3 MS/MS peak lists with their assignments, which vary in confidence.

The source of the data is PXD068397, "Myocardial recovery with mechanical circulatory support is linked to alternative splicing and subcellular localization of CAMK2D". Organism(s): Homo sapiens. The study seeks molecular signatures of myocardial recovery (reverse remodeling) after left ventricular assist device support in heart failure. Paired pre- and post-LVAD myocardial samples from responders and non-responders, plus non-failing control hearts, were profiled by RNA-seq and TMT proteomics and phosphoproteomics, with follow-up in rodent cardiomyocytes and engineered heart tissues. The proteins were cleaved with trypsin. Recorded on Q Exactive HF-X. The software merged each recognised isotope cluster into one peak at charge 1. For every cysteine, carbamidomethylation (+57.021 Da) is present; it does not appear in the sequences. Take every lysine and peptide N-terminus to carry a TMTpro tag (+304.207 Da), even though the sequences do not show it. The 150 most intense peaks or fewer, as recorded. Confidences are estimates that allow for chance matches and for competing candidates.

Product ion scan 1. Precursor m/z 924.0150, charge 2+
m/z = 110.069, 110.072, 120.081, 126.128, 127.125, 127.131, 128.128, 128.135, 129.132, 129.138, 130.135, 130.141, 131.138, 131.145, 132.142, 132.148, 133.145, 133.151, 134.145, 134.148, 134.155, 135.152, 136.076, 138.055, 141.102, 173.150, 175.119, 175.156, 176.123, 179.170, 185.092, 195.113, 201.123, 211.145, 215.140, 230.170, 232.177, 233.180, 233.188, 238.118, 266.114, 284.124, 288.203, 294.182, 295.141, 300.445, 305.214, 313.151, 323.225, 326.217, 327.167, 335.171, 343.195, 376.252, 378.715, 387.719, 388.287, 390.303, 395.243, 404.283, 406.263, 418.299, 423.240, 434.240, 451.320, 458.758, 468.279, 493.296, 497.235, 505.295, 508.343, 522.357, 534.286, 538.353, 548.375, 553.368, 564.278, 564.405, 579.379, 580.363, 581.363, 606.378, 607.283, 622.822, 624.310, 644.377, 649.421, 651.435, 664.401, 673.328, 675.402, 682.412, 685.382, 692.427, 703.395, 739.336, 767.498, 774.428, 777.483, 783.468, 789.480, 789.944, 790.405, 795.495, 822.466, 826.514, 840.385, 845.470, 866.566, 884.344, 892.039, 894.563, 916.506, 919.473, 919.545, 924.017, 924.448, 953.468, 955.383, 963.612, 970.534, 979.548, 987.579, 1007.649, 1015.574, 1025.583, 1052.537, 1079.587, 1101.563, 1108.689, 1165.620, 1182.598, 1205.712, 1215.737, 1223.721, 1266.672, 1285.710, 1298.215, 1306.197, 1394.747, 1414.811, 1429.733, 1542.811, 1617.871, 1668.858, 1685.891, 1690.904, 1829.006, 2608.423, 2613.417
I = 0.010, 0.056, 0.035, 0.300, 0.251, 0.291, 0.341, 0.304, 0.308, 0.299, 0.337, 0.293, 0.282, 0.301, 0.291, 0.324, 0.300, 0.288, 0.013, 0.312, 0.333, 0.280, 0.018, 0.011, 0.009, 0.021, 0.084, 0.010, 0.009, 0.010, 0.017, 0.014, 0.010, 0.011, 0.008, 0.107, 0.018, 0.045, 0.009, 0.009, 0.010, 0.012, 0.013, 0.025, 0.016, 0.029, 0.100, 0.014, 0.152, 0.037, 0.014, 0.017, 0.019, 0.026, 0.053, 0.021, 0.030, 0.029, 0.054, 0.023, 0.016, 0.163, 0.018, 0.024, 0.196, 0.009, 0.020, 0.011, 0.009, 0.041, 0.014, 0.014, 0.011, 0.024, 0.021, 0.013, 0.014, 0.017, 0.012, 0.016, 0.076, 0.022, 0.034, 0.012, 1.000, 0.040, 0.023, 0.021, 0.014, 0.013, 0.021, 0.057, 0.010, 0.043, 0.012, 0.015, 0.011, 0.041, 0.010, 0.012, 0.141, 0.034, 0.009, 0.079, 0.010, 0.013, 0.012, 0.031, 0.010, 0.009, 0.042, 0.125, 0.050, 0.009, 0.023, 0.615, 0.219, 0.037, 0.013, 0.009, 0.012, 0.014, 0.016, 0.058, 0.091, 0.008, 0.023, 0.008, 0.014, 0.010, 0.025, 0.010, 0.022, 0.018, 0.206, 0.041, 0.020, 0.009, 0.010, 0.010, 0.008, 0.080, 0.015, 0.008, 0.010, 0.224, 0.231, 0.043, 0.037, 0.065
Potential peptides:
#1 LYTLVLTDPD(-18.01)APSR [55%]
#2 LYTLVLTDPDAPS(-18.01)R [30%]
The site of the modification is ambiguous.
Protein: Phosphatidylethanolamine-binding protein 1 (PEBP1, P30086) | Precursor neutral mass: 1846.015 Da
Identified fragments for the leading candidate: y1 = 175.119; y6 = 624.310; y7 = 739.336; y8 = 840.385; y9 = 953.468; y10 = 1052.537; y11 = 1165.620; y12 = 1266.672; y13 = 1429.733; b1 = 418.299; b2 = 581.363; b3 = 682.412; b4 = 795.495; b5 = 894.563; b6 = 1007.649; b7 = 1108.689; b8 = 1223.721; y6-NH3 = 607.283; b3-H2O = 664.401; b4-H2O = 777.483; b8-H2O = 1205.712; a1 = 390.303; a2 = 553.368; a4 = 767.498; a5 = 866.566; precursor++ = 924.017; internal PS = 185.092; internal TL = 215.140; internal PD(-18.01)A = 266.114; Imm-Y = 136.076; cleaved tag = 305.214; reporter ion = 126.128; reporter ion = 127.125; reporter ion = 127.131; reporter ion = 128.128; reporter ion = 128.135; reporter ion = 129.132; reporter ion = 129.138; reporter ion = 130.135; reporter ion = 130.141; reporter ion = 131.138; reporter ion = 131.145; reporter ion = 132.142; reporter ion = 132.148; reporter ion = 133.145; reporter ion = 133.151; reporter ion = 134.145; reporter ion = 134.148; reporter ion = 134.155; reporter ion = 135.152; y1 M+1 = 176.123

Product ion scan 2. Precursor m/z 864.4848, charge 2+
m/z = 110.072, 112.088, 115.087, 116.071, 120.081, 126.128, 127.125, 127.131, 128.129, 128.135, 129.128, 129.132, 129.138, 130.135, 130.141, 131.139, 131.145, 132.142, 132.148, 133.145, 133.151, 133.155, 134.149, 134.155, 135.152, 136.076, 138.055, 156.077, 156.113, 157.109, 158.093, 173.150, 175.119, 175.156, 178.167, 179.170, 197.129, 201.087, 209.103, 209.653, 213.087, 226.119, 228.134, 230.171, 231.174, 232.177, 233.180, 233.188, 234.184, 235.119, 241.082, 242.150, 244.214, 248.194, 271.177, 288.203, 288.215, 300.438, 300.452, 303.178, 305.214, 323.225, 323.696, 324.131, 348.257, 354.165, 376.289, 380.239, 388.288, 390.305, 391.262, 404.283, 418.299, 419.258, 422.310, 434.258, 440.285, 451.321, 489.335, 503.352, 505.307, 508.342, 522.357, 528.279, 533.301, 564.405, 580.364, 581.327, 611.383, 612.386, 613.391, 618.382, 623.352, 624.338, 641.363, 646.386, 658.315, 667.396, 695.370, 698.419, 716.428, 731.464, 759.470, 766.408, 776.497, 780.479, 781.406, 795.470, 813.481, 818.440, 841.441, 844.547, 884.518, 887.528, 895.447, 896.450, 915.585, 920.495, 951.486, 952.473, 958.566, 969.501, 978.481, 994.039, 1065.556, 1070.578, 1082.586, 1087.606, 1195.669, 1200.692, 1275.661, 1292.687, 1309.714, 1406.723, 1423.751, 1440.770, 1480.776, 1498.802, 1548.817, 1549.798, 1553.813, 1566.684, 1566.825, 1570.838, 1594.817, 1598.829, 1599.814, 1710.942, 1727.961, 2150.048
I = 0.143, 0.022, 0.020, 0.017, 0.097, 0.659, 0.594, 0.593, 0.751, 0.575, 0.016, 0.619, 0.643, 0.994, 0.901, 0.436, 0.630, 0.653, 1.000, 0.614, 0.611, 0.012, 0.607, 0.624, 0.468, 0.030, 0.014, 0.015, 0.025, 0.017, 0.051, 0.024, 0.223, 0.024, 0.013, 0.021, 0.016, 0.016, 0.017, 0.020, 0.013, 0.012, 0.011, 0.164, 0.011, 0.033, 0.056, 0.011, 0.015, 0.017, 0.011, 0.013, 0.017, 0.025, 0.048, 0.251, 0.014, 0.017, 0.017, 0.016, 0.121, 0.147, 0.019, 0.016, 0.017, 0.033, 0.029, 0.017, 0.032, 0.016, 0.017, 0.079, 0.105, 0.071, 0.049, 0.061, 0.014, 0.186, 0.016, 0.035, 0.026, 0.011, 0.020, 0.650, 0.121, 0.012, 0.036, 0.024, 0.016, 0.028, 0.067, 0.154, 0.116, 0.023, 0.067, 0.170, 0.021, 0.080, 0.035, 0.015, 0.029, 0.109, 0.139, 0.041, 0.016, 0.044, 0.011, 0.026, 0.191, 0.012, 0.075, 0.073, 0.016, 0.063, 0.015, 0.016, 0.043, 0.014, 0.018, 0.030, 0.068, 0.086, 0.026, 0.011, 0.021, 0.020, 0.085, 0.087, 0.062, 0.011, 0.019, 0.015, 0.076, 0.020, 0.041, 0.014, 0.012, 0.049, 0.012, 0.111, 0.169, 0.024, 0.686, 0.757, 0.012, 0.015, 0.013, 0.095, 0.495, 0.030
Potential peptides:
#1 NNLLQAELE(-18.01)ELR [45%]
#2 NNLLQAELEE(-18.01)LR [45%]
The site of the modification is ambiguous.
Precursor neutral mass: 1726.955 Da
Identified fragments for the leading candidate: y1 = 175.119; y2 = 288.203; y4 = 528.279; y5 = 641.363; y7 = 841.441; y8 = 969.501; y9 = 1082.586; y10 = 1195.669; y11 = 1309.714; b1 = 419.258; b2 = 533.301; b3 = 646.386; b4 = 759.470; b5 = 887.528; b6 = 958.566; b7 = 1087.606; b8 = 1200.692; b10 = 1440.770; y1-H2O = 157.109; y1-NH3 = 158.093; y2-NH3 = 271.177; y5-H2O = 623.352; y5-NH3 = 624.338; y8-H2O = 951.486; y8-NH3 = 952.473; y9-NH3 = 1065.556; y11-NH3 = 1292.687; b7-NH3 = 1070.578; b10-NH3 = 1423.751; a1 = 391.262; a2 = 505.307; precursor = 1727.961; internal ELE(-18.01) = 354.165; Imm-R-NH3 = 112.088; cleaved tag = 305.214; reporter ion = 126.128; reporter ion = 127.125; reporter ion = 127.131; reporter ion = 128.129; reporter ion = 128.135; reporter ion = 129.128; reporter ion = 129.132; reporter ion = 129.138; reporter ion = 130.135; reporter ion = 130.141; reporter ion = 131.139; reporter ion = 131.145; reporter ion = 132.142; reporter ion = 132.148; reporter ion = 133.145; reporter ion = 133.151; reporter ion = 133.155; reporter ion = 134.149; reporter ion = 134.155; reporter ion = 135.152

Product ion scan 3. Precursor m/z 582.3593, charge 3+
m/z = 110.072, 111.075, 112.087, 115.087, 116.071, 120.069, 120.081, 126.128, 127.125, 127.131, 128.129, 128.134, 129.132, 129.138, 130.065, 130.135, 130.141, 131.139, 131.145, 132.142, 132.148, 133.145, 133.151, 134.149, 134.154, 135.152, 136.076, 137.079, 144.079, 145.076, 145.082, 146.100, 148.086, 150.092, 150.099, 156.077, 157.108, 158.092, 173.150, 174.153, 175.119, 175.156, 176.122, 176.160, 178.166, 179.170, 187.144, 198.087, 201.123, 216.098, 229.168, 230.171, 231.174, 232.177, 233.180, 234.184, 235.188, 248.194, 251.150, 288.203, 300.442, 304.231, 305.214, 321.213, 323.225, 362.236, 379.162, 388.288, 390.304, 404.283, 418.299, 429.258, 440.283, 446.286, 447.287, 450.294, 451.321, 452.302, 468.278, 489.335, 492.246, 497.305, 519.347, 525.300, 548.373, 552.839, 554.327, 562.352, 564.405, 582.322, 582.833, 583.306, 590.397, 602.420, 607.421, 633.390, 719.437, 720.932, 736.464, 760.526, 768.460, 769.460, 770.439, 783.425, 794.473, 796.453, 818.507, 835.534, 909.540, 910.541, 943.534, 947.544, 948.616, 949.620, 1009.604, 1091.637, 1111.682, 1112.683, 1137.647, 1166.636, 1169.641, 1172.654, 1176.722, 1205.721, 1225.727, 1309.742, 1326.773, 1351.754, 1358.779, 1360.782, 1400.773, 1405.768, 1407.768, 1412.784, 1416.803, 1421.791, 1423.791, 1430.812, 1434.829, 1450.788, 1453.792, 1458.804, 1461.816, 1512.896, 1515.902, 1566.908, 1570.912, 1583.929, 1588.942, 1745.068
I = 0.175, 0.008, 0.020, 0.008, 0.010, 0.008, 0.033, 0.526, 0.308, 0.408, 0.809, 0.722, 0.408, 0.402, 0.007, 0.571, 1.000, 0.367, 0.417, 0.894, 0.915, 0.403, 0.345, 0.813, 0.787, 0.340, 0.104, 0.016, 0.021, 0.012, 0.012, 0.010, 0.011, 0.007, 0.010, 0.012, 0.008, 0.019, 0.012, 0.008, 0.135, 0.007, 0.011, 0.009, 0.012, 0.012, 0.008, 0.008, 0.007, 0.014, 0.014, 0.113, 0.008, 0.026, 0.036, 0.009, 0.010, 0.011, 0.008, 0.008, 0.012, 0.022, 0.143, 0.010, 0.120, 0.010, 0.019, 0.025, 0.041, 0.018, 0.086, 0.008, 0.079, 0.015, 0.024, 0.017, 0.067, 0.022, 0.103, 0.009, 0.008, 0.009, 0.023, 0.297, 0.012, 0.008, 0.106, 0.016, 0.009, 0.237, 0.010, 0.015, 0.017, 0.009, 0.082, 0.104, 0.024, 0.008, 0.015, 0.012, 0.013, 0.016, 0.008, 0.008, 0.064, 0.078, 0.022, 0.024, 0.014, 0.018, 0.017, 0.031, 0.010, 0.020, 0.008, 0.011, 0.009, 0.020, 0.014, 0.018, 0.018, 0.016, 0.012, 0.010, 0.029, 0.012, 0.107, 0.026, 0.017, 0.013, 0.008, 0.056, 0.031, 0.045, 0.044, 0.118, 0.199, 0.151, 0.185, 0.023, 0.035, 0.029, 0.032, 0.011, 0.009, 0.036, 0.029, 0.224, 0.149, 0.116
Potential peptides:
#1 ITNYIVEKR at M+1 [99%]
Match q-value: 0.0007 | Protein: Titin (TTN, Q8WZ42) | Precursor neutral mass: 1744.056 Da (M+1 peak) | Order not shown by the fragments: none
Identified fragments: y1 = 175.119; y2 = 607.421; y3 = 736.464; y4 = 835.534; y5 = 948.616; y6 = 1111.682; y7 = 1225.727; y8 = 1326.773; b1 = 418.299; b2 = 519.347; b3 = 633.390; b4 = 796.453; b5 = 909.540; b7 = 1137.647; y1-H2O = 157.108; y1-NH3 = 158.092; y2-NH3 = 590.397; y3-NH3 = 719.437; y4-NH3 = 818.507; y8-NH3 = 1309.742; a1 = 390.304; a4 = 768.460; internal TNY = 379.162; internal TNYI = 492.246; Imm-R-NH3 = 112.087; Imm-Y = 136.076; cleaved tag = 305.214; reporter ion = 126.128; reporter ion = 127.125; reporter ion = 127.131; reporter ion = 128.129; reporter ion = 128.134; reporter ion = 129.132; reporter ion = 129.138; reporter ion = 130.135; reporter ion = 130.141; reporter ion = 131.139; reporter ion = 131.145; reporter ion = 132.142; reporter ion = 132.148; reporter ion = 133.145; reporter ion = 133.151; reporter ion = 134.149; reporter ion = 134.154; reporter ion = 135.152; Imm-Y M+1 = 137.079; y1 M+1 = 176.122; a4 M+1 = 769.460; b5 M+1 = 910.541; y5 M+1 = 949.620; y6 M+1 = 1112.683